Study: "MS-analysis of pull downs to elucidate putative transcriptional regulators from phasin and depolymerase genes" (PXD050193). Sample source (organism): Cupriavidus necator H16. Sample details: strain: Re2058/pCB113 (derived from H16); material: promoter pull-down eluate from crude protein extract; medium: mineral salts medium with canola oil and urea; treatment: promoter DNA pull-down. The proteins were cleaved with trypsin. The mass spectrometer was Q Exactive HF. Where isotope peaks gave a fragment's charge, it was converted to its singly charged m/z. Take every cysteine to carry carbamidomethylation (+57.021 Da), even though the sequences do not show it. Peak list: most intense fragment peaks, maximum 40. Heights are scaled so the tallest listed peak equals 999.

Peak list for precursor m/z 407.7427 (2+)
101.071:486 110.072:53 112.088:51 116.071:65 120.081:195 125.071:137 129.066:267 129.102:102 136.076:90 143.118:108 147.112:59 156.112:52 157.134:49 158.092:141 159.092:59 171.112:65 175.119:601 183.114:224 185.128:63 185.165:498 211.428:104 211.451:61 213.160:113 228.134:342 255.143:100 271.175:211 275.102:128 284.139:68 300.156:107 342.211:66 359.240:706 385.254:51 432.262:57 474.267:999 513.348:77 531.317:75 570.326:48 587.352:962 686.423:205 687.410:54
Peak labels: [(175.119, "y1"), (359.240, "y3"), (474.267, "y4"), (587.352, "y5"), (686.423, "y6"), (129.066, "b2"), (228.134, "b3"), (158.092, "y1-NH3"), (271.175, "y2-NH3"), (342.211, "y3-NH3"), (570.326, "y5-NH3"), (101.071, "a2"), (143.118, "internal-AV-CO"), (157.134, "internal-AL-CO"), (171.112, "internal-AV"), (185.128, "internal-AL"), (185.165, "internal-VI-CO"), (213.160, "internal-VI"), (300.156, "internal-IDA"), (112.088, "imm. R-NH3")]
Sequence: GAVIDALR
Certainty: 99%
Modifications: none
Intensity explained: 77%
Bond coverage: 5 of 7
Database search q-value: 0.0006
Protein: Ferric uptake regulation protein (fur, Q0K348)
Location: 9-16
Neutral mass: 813.471 Da